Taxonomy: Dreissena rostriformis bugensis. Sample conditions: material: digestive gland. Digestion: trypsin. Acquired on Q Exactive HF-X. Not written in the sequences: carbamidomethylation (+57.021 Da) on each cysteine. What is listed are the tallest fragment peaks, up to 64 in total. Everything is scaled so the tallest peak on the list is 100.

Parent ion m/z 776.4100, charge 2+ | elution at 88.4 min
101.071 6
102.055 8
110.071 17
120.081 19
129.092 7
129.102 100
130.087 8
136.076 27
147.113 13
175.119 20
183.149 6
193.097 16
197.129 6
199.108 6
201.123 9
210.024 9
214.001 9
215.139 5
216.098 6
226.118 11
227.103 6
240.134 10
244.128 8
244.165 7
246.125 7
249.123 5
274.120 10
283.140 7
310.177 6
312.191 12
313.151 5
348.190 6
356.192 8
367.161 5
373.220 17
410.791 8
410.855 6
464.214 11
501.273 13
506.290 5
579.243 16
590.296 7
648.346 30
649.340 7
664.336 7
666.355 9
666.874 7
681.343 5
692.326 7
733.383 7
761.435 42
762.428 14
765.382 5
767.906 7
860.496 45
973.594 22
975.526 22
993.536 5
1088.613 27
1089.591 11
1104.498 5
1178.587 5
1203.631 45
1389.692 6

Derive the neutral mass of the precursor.
It comes to 1550.805 Da, via (m/z − 1.00728) × 2.

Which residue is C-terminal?
Arginine, symbol R.

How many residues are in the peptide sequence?
13 residues in total.

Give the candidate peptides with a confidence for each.
GYKDDIVLFQPTR [99%]

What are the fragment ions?
mz,ion
101.071,imm Q
120.081,imm F
136.076,imm Y
175.119,y1
193.097,a2
199.108,int PT
226.118,int QP
244.128,int KD
356.192,y3-NH3
373.220,y3
464.214,b4
501.273,y4
579.243,b5
590.296,b10 2+
648.346,y5
692.326,b6
761.435,y6
767.906,precursor-NH3 2+
860.496,y7
973.594,y8
1088.613,y9
1203.631,y10

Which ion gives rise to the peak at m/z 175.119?
m/z 175.119 is labelled y1, which refers to the last residue (R), charge 1+.

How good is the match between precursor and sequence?
The error is -2.5 ppm relative to the theoretical m/z of 776.4119.